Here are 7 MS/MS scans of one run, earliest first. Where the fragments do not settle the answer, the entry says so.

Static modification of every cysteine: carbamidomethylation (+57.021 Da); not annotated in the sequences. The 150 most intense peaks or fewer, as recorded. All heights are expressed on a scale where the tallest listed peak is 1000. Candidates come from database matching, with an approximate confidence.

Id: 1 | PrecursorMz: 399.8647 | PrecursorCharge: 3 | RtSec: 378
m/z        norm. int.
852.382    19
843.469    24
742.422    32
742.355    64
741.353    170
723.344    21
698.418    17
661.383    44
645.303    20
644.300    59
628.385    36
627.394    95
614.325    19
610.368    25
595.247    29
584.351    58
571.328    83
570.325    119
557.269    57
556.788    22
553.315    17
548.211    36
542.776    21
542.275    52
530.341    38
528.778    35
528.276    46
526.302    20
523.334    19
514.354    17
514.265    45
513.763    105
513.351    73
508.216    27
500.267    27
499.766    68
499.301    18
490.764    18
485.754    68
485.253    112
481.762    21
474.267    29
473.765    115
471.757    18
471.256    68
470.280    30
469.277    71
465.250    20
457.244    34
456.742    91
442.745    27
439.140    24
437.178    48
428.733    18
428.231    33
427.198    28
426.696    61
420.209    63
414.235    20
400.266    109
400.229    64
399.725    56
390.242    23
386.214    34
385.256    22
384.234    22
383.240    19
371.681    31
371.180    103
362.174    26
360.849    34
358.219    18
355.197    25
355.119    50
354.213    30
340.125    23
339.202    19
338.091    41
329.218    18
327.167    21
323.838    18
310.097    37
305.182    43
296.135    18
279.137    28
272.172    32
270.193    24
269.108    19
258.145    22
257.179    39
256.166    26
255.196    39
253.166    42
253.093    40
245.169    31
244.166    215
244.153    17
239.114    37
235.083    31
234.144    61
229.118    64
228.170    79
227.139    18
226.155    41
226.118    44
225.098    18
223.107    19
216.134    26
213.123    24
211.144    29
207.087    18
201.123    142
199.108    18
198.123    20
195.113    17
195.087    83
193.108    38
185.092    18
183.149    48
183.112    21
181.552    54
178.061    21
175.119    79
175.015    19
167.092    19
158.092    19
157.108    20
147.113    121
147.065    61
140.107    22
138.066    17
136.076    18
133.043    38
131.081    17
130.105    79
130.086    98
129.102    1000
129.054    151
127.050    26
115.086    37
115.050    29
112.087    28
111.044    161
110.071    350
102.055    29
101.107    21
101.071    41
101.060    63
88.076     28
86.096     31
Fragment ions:
* 86.096 = Imm-L/I
* 101.107 = Imm-K
* 110.071 = Imm-H
* 112.087 = Imm-R-NH3
* 129.102 = y_1-H2O
* 130.086 = y_1-NH3
* 130.105 = y_1-H2O isotope
* 133.043 = a_1
* 147.113 = y_1
* 178.061 = b_3++
* 226.155 = y_2-H2O
* 227.139 = y_2-NH3
* 244.166 = y_2
* 245.169 = y_2 isotope
* 257.179 = y_4++
* 355.119 = b_3
* 383.240 = y_3-NH3
* 481.762 = y_8-H2O++
* 490.764 = y_8++
* 513.351 = y_4
* 514.354 = y_4 isotope
* 610.368 = y_5-NH3
* 627.394 = y_5
* 742.422 = y_6
* 843.469 = y_7
Sequence: CGHTN(deam)NLRPK
Confidence in the match: probable, 95%
Other contenders: none
Modified residues: deamidation on N5 | Cleavages seen: 7 of 9 | Species: Homo sapiens | Residues the ladder does not order: C1-G2, L7-R8

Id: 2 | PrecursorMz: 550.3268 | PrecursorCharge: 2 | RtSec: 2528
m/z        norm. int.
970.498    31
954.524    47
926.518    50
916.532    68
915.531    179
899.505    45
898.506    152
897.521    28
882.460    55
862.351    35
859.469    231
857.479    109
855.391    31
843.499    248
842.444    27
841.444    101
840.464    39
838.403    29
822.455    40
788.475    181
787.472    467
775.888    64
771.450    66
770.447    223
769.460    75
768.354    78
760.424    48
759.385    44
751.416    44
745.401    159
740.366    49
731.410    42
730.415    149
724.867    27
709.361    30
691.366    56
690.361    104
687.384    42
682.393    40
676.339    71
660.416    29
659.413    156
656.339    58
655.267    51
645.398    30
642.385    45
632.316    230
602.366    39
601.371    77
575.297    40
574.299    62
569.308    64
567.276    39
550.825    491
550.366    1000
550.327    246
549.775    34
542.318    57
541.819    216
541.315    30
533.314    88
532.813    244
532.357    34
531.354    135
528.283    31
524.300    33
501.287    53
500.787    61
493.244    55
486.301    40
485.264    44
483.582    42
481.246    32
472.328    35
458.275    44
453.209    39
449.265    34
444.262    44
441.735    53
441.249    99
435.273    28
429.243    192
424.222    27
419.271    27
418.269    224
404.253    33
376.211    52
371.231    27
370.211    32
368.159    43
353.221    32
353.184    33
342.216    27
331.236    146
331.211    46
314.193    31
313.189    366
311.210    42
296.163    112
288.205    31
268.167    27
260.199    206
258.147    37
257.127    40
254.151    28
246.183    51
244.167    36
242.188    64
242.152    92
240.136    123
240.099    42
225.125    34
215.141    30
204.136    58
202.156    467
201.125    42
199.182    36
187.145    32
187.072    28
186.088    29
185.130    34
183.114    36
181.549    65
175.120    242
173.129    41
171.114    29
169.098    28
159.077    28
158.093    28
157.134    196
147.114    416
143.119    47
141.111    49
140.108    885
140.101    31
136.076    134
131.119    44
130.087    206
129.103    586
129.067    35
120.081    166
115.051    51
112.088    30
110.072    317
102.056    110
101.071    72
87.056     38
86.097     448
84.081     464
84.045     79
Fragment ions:
* 84.045 = Imm-Q-NH3
* 84.081 = Imm-K-NH3
* 86.097 = Imm-L/I
* 101.071 = Imm-Q
* 129.103 = y_1-H2O
* 130.087 = y_1-NH3
* 147.114 = y_1
* 157.134 = a_1
* 201.125 = y_4-NH3++
* 242.188 = y_2-H2O
* 260.199 = y_2
* 296.163 = b_2-NH3
* 313.189 = b_2
* 314.193 = b_2 isotope
* 331.236 = y_3
* 370.211 = int. QQL
* 376.211 = b_6-H2O++
* 418.269 = y_4
* 419.271 = y_4 isotope
* 424.222 = b_3-NH3
* 441.249 = b_3
* 449.265 = y_8-H2O++
* 458.275 = y_8++
* 531.354 = y_5
* 532.357 = y_5 isotope
* 541.315 = a_4
* 541.819 = parent-NH3++
* 542.318 = parent-NH3++ isotope
* 550.327 = parent++
* 569.308 = b_4
* 642.385 = y_6-NH3
* 659.413 = y_6
* 660.416 = y_6 isotope
* 682.393 = b_5
* 751.416 = b_6-H2O
* 769.460 = y_7-H2O
* 770.447 = y_7-NH3
* 771.450 = y_7-NH3 isotope
* 787.472 = y_7
* 788.475 = y_7 isotope
* 822.455 = b_7-H2O
* 840.464 = b_7
* 897.521 = y_8-H2O
* 898.506 = y_8-NH3
* 899.505 = y_8-NH3 isotope
* 915.531 = y_8
* 916.532 = y_8 isotope
Sequence: K(prop)QQQLSALK
Confidence in the match: favoured, 80%
Other contenders: (prop)-KQQQLSALK, outside chance, 10%
Species: Homo sapiens

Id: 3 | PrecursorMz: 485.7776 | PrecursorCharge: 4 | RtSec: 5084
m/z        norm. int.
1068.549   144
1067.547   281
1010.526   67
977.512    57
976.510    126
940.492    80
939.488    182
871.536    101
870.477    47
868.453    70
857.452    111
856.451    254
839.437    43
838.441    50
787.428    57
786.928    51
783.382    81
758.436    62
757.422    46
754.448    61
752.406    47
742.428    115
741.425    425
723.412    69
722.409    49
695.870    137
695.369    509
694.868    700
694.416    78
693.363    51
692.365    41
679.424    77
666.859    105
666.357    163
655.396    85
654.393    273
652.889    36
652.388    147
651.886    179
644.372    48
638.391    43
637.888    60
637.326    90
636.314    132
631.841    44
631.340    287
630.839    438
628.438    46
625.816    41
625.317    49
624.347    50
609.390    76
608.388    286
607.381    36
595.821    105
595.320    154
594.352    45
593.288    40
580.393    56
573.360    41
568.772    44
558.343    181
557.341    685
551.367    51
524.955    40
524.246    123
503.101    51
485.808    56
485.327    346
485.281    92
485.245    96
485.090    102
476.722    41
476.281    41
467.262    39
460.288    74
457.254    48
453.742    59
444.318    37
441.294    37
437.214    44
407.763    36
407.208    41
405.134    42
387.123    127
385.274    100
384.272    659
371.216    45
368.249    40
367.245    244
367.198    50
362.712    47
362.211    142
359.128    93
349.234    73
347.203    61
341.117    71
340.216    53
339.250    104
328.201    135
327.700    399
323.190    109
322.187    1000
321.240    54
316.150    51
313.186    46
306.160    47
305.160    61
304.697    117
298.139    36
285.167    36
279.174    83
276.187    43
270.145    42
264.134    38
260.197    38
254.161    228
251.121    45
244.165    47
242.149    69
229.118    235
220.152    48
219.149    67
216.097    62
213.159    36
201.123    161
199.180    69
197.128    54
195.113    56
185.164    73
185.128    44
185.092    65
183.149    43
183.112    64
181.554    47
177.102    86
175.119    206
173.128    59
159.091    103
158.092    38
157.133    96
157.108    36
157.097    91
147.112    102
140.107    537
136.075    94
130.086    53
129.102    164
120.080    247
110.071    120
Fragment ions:
* 120.080 = Imm-F
* 157.108 = y_1-H2O
* 158.092 = y_1-NH3
* 175.119 = y_1
* 254.161 = b_2
* 276.187 = b_4++
* 285.167 = int. AGR
* 298.139 = int. LSD-H2O
* 304.697 = b_5++
* 305.160 = y_2-NH3
* 313.186 = int. K(prop)GA
* 316.150 = int. LSD
* 322.187 = y_2
* 323.190 = y_2 isotope
* 339.250 = a_3
* 340.216 = b_6++
* 349.234 = b_3-H2O
* 367.245 = b_3
* 368.249 = b_3 isotope
* 437.214 = y_3
* 524.246 = y_4
* 524.955 = y_14+++
* 551.367 = b_4
* 580.393 = a_5
* 595.320 = y_10++
* 595.821 = y_10++ isotope
* 608.388 = b_5
* 609.390 = b_5 isotope
* 630.839 = y_11++
* 631.340 = y_11++ isotope
* 631.841 = y_11++ 2nd isotope
* 637.326 = y_5
* 651.886 = b_12++
* 652.388 = b_12++ isotope
* 652.889 = b_12++ 2nd isotope
* 666.357 = y_12++
* 666.859 = y_12++ isotope
* 679.424 = b_6
* 694.868 = y_13++
* 695.369 = y_13++ isotope
* 695.870 = y_13++ 2nd isotope
* 786.928 = y_14++
* 787.428 = y_14++ isotope
* 976.510 = y_8
* 977.512 = y_8 isotope
Sequence: RPIK(prop)GAAGRPLELSDFR at M+1
Confidence in the match: probable, 90%
Other contenders: none
Modified residues: propionylation on K4 | Cleavages seen: 12 of 16 | Species: Homo sapiens | Residues the ladder does not order: R1-P2, G8-R9, P10-E12

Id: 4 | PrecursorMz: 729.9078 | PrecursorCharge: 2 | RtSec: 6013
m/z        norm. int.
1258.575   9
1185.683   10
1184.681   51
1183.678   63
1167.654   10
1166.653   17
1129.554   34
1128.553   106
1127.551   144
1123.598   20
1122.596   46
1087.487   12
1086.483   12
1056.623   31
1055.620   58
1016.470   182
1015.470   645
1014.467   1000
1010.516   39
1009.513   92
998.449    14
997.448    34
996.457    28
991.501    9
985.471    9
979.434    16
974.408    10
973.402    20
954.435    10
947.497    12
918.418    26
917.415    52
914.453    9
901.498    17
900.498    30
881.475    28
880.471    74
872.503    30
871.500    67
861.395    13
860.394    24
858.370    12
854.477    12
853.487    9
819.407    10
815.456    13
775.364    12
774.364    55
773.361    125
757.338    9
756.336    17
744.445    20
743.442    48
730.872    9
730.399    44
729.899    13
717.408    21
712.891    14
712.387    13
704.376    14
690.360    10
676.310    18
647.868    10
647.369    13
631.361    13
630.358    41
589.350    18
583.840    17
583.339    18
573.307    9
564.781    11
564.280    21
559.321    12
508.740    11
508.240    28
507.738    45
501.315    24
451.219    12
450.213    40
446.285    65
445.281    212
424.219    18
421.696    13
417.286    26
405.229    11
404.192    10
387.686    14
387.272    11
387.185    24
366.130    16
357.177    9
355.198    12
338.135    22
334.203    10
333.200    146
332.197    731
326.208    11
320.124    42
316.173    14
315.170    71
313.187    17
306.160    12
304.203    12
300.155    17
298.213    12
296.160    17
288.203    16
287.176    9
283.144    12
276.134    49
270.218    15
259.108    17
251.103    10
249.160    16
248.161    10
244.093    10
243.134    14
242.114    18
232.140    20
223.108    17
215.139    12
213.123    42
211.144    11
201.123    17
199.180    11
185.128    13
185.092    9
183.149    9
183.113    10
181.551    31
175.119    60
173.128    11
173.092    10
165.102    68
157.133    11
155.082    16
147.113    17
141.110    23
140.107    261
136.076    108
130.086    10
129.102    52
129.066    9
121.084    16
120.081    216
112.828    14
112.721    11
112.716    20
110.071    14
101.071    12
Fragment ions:
* 101.071 = Imm-Q
* 120.081 = Imm-F
* 121.084 = Imm-F isotope
* 175.119 = y_1
* 259.108 = b_2-NH3
* 276.134 = b_2
* 288.203 = y_2
* 387.272 = y_3
* 404.192 = b_3
* 501.315 = y_4
* 583.339 = y_9-H2O++
* 583.840 = y_9-H2O++ isotope
* 630.358 = y_5
* 631.361 = y_5 isotope
* 647.369 = y_10-H2O++
* 647.868 = y_10-H2O++ isotope
* 743.442 = y_6
* 744.445 = y_6 isotope
* 853.487 = y_7-H2O
* 854.477 = y_7-NH3
* 871.500 = y_7
* 872.503 = y_7 isotope
* 1055.620 = y_8
* 1056.623 = y_8 isotope
* 1166.653 = y_9-NH3
* 1167.654 = y_9-NH3 isotope
* 1183.678 = y_9
* 1184.681 = y_9 isotope
* 1185.683 = y_9 2nd isotope
Sequence: FQQK(prop)QIENVLR
Confidence in the match: uncertain, 40%
Other contenders: none

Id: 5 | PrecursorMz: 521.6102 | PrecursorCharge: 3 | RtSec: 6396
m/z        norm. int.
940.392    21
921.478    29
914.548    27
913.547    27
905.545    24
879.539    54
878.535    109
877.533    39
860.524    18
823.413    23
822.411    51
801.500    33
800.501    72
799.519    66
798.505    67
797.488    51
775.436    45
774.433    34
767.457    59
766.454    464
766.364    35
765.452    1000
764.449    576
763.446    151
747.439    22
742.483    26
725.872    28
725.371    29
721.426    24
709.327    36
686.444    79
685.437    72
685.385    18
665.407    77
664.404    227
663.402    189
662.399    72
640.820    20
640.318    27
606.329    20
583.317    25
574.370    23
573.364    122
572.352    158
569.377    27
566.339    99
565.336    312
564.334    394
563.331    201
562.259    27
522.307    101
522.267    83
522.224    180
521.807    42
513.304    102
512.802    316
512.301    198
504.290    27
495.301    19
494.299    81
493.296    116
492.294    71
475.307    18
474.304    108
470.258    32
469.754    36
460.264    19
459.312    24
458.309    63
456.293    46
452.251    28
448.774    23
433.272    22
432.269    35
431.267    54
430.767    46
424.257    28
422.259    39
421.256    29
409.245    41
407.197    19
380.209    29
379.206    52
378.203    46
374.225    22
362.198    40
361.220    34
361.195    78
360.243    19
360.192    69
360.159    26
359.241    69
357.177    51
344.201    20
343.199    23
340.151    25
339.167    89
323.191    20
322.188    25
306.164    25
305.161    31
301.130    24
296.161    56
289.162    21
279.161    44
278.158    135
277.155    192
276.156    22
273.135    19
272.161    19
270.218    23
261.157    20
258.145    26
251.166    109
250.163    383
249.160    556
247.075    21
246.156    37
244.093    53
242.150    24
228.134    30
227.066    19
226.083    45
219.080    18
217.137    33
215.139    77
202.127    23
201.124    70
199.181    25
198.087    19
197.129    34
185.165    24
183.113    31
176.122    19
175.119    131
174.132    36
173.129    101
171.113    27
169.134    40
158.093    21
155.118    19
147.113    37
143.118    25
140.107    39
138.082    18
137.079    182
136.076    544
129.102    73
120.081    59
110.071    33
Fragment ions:
* 120.081 = Imm-F
* 143.118 = a_2
* 158.093 = y_1-NH3
* 171.113 = b_2
* 175.119 = y_1
* 176.122 = y_1 isotope
* 562.259 = y_5
* 640.318 = y_11++
* 640.820 = y_11++ isotope
* 709.327 = y_6
* 725.371 = y_13++
* 725.872 = y_13++ isotope
* 822.411 = y_7
* 823.413 = y_7 isotope
* 921.478 = y_8
Sequence: LGLN(deam)DKVLFDNTGR
Confidence in the match: favoured, 70%
Other contenders: none

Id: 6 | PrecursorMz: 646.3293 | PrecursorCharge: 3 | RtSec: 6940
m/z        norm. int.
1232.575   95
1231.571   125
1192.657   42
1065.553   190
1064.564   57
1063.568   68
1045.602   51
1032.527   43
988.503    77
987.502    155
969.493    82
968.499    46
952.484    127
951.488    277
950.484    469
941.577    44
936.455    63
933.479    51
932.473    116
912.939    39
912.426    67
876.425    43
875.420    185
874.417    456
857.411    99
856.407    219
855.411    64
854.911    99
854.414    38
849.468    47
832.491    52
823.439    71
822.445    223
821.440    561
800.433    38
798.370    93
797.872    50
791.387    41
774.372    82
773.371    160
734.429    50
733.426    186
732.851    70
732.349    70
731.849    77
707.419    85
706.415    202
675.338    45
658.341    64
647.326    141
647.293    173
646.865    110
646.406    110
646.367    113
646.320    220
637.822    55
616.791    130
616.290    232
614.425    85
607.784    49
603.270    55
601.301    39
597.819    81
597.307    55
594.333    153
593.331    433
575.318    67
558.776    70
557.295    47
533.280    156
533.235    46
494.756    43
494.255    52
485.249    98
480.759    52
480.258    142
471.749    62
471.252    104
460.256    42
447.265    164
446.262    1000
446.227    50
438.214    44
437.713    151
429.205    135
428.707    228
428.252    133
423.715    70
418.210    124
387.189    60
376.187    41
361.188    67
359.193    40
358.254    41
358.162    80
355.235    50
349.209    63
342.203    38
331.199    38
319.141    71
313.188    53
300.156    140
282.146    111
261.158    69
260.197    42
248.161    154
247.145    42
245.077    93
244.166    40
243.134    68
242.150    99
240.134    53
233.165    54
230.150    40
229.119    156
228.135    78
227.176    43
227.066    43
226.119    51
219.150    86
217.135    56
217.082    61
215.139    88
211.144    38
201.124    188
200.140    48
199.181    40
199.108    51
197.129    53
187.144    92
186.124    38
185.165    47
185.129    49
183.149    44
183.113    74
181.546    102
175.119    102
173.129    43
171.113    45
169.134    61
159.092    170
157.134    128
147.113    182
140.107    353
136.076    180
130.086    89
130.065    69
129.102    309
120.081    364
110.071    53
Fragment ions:
* 120.081 = Imm-F
* 129.102 = y_1-H2O
* 130.086 = y_1-NH3
* 147.113 = y_1
* 157.134 = a_1
* 171.113 = int. PT-CO
* 187.144 = int. TL-CO
* 197.129 = int. TL-H2O
* 199.108 = int. PT
* 201.124 = int. DL-CO
* 215.139 = int. TL
* 217.082 = int. TD
* 227.066 = int. DE-H2O
* 229.119 = int. DL
* 230.150 = y_2-H2O
* 233.165 = int. LF-CO
* 243.134 = int. LE
* 245.077 = int. DE
* 248.161 = y_2
* 261.158 = int. LF
* 282.146 = b_2-H2O
* 300.156 = b_2
* 331.199 = y_3-H2O
* 349.209 = y_3
* 358.162 = int. LED
* 359.193 = int. EKT
* 376.187 = int. DLF
* 387.189 = b_6++
* 428.252 = y_4-H2O
* 428.707 = b_7-H2O++
* 429.205 = b_7-H2O++ isotope
* 437.713 = b_7++
* 438.214 = b_7++ isotope
* 446.227 = int. KTDT
* 446.262 = y_4
* 447.265 = y_4 isotope
* 485.249 = b_8-H2O++
* 494.255 = b_8++
* 494.756 = b_8++ isotope
* 557.295 = b_4
* 558.776 = b_9++
* 575.318 = y_5-H2O
* 593.331 = y_5
* 594.333 = y_5 isotope
* 616.290 = b_10++
* 616.791 = b_10++ isotope
* 658.341 = b_5
* 706.415 = y_6
* 707.419 = y_6 isotope
* 773.371 = b_6
* 774.372 = b_6 isotope
* 821.440 = y_7
* 822.445 = y_7 isotope
* 856.407 = b_7-H2O
* 857.411 = b_7-H2O isotope
* 874.417 = b_7
* 875.420 = b_7 isotope
* 876.425 = b_7 2nd isotope
* 932.473 = y_8-H2O
* 933.479 = y_8-H2O isotope
* 950.484 = y_8
* 951.488 = y_8 isotope
* 952.484 = y_8 2nd isotope
* 969.493 = b_8-H2O
* 987.502 = b_8
* 988.503 = b_8 isotope
* 1063.568 = y_9
* 1064.564 = y_9 isotope
* 1231.571 = b_10
* 1232.575 = b_10 isotope
Sequence: K(prop)DEKTDTLEDLFPTTK
Confidence in the match: probable, 85%
Other contenders: none
Modified residues: propionylation on K1 | Cleavages seen: 13 of 15 | Species: Homo sapiens | Residues the ladder does not order: K1-D2, E3-K4

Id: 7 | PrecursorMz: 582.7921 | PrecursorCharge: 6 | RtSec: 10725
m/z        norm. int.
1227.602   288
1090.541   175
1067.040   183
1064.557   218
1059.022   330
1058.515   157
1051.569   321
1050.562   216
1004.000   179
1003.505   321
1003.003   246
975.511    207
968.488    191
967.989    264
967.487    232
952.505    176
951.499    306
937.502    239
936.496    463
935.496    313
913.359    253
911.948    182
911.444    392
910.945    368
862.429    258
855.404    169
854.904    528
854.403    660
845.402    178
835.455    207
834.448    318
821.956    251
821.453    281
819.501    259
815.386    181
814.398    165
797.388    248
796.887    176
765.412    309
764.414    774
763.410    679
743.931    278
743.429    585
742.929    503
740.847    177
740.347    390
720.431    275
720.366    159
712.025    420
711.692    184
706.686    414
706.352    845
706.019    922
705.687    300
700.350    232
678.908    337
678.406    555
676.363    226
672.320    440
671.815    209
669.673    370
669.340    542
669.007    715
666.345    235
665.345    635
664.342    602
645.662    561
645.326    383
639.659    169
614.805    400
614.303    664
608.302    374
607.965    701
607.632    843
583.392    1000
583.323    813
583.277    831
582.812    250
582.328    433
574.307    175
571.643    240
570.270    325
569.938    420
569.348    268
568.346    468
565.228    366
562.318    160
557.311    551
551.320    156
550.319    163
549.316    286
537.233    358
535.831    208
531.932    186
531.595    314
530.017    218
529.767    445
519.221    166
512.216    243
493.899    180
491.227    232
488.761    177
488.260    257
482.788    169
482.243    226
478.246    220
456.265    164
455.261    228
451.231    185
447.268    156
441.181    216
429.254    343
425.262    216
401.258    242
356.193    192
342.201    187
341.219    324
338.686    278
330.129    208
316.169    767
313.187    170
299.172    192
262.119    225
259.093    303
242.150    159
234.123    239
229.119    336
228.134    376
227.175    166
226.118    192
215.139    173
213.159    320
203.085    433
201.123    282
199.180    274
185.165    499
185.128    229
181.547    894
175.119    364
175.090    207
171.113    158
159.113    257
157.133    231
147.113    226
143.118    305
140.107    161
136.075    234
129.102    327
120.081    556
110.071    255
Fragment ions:
* 110.071 = Imm-H
* 175.090 = a_2
* 175.119 = y_1
* 203.085 = b_2
* 299.172 = int. AVQ
* 313.187 = int. QAL
* 316.169 = b_3
* 330.129 = int. EEA
* 338.686 = y_5++
* 342.201 = int. LID
* 401.258 = a_4
* 425.262 = y_3
* 429.254 = b_4
* 488.260 = y_8++
* 488.761 = y_8++ isotope
* 493.899 = y_12+++
* 531.595 = y_13+++
* 531.932 = y_13+++ isotope
* 557.311 = b_5
* 562.318 = y_4
* 569.938 = y_14+++
* 570.270 = y_14+++ isotope
* 607.632 = y_15+++
* 607.965 = y_15+++ isotope
* 608.302 = y_15+++ 2nd isotope
* 614.303 = y_10++
* 614.805 = y_10++ isotope
* 645.326 = y_16+++
* 645.662 = y_16+++ isotope
* 669.007 = y_17+++
* 669.340 = y_17+++ isotope
* 669.673 = y_17+++ 2nd isotope
* 671.815 = y_11++
* 676.363 = y_5
* 711.692 = y_18+++
* 712.025 = y_18+++ isotope
* 740.347 = y_12++
* 740.847 = y_12++ isotope
* 796.887 = y_13++
* 797.388 = y_13++ isotope
* 814.398 = b_8-H2O
* 815.386 = b_8-NH3
* 845.402 = y_7-NH3
* 854.403 = y_14++
* 854.904 = y_14++ isotope
* 855.404 = y_14++ 2nd isotope
* 862.429 = y_7
* 910.945 = y_15++
* 911.444 = y_15++ isotope
* 911.948 = y_15++ 2nd isotope
* 967.487 = y_16++
* 967.989 = y_16++ isotope
* 968.488 = y_16++ 2nd isotope
* 975.511 = y_8
* 1003.003 = y_17++
* 1003.505 = y_17++ isotope
* 1004.000 = y_17++ 2nd isotope
* 1058.515 = y_18-NH3++
* 1059.022 = y_18-NH3++ isotope
* 1067.040 = y_18++
* 1090.541 = y_9
* 1227.602 = y_10
Sequence: MALIQMGSVEEAVQALIDLHN(deam)HDLGENHHLR
Confidence in the match: secure, 98%
Other contenders: none
Modified residues: deamidation on N21 | Cleavages seen: 20 of 30 | Species: Homo sapiens | Residues the ladder does not order: M1-A2, M6-V13, G25-E26, H29-L30

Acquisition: The study's record names Escherichia coli and Homo sapiens. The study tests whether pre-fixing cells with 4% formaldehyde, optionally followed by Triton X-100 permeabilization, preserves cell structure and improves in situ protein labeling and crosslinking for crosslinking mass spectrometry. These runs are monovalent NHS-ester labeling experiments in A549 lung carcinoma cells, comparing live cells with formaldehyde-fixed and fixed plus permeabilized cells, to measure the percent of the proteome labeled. Recorded for this sample: strain: A549; material: cells; treatment: no fixation; dose: 1 mM labeling reagent; time: 30 min labeling; medium: Ham's F-12K with 10% FBS. Digest: trypsin. Instrument: Orbitrap Eclipse, HCD.